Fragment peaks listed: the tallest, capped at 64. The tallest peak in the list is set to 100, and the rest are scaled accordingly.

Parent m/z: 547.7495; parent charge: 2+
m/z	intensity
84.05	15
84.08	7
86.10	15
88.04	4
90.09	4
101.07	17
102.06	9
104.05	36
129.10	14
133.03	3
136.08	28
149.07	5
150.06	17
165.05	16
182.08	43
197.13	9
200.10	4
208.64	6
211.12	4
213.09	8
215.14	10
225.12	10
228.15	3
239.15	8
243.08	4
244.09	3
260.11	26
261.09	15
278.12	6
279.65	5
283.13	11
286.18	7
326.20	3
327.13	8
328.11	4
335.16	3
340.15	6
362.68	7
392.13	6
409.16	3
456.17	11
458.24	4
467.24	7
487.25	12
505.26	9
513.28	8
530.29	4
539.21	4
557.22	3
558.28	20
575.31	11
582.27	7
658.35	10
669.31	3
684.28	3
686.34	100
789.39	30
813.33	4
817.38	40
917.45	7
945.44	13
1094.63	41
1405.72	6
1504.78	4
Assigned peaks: y1 +M = 150.06; y2 +Q = 278.12; y3 +M = 409.16; b2 +AR = 228.15; b4 +MQ = 487.25; b5 +A = 558.28; b5++ = 279.65; b6 +Q = 686.34; b7 +M = 817.38; b8 +Q = 945.44; y2-H2O = 260.11; y2-NH3 = 261.09; y3-NH3 = 392.13; b2-NH3 = 211.12; b6-NH3 = 669.31; b6-NH3++ = 335.16; a5 = 530.29; a6 = 658.35; a7 = 789.39; a8 = 917.45; immonium Q-NH3 = 84.05; immonium Q = 101.07; immonium M = 104.05
Peptide call: ARMQAQMQM
Chance of being right: 0.99
Mods: none
Elemental formula: C42H75N15O13S3
Bond coverage: 6 of 8
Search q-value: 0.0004
Protein: Septin-2 (SEPTIN2, Q15019)
Protein's organism: Homo sapiens
Precursor neutral mass: 1093.484 Da
Stretches of unproven order: A1-R2, M3-Q4

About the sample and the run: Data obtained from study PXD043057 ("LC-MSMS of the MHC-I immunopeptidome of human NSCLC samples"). The sample was taken from Homo sapiens. Recorded for this sample: material: lung tumor tissue; clinical group: non-small cell lung carcinoma; extract: MHC class I immunoprecipitation (W6/32), eluted peptides. Note that the peptides were measured with no protease digestion. The peptides were measured on orbitrap.